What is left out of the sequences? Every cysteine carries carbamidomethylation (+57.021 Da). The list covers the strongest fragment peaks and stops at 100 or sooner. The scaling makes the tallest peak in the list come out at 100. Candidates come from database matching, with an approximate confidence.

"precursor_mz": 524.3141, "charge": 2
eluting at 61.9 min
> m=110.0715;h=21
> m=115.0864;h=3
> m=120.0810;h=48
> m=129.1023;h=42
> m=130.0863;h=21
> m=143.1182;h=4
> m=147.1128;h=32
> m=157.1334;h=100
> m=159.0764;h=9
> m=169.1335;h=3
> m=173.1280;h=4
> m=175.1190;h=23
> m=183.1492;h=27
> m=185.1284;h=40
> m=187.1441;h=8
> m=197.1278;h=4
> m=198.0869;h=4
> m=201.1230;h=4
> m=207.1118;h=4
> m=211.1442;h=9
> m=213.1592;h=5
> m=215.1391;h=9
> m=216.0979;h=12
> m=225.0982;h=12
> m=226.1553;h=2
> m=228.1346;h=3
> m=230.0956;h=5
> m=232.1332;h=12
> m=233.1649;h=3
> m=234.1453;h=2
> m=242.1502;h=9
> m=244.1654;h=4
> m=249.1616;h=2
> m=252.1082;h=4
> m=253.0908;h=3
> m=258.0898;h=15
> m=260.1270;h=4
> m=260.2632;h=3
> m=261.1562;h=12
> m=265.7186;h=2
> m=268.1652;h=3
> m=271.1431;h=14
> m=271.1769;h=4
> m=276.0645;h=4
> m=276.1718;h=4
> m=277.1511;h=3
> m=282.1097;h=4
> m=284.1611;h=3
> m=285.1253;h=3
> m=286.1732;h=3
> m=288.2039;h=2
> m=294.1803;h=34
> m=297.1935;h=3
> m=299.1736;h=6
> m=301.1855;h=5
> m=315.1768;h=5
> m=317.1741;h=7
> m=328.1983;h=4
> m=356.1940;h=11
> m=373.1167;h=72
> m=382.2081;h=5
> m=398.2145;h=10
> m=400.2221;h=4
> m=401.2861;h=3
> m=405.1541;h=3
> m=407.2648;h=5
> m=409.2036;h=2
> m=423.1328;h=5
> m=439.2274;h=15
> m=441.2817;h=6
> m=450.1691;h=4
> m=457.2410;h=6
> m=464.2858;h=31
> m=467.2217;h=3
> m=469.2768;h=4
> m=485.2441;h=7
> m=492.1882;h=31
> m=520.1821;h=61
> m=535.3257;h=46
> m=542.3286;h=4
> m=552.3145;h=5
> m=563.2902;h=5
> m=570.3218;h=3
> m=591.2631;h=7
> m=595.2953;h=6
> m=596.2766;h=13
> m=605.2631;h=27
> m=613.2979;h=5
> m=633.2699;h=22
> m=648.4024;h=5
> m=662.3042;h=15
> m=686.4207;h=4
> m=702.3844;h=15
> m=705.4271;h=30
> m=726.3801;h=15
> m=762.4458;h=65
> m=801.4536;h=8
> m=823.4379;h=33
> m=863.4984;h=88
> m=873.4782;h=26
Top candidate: ALTGGIAGLFK (prob. 0.99)
Modified residues: none
Intensity explained: 49%
Cleavages seen: 9 of 10
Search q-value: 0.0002
Precursor neutral mass: 1046.614 Da
Annotated peaks: immonium F = 120.0810, y1-H2O = 129.1023, y1-NH3 = 130.0863, y1 = 147.1128, a2 = 157.1334, int TG = 159.0764, b2 = 185.1284, int LT-CO = 187.1441, int LT-H2O = 197.1278, int TGG-H2O = 198.0869, int LT = 215.1391, int TGG = 216.0979, int GGI = 228.1346, int GIA = 242.1502, y5++ = 268.1652, y2-H2O = 276.1718, y2-NH3 = 277.1511, b3 = 286.1732, y2 = 294.1803, int GGIA = 299.1736, b5-H2O = 382.2081, b5 = 400.2221, y3 = 407.2648, y4 = 464.2858, y5 = 535.3257, y6 = 648.4024, y7 = 705.4271, y8 = 762.4458, y9 = 863.4984

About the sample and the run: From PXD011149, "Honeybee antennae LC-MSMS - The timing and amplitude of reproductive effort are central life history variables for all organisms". Material from Apis mellifera was analysed. The digestion used trypsin. Recorded on Q Exactive.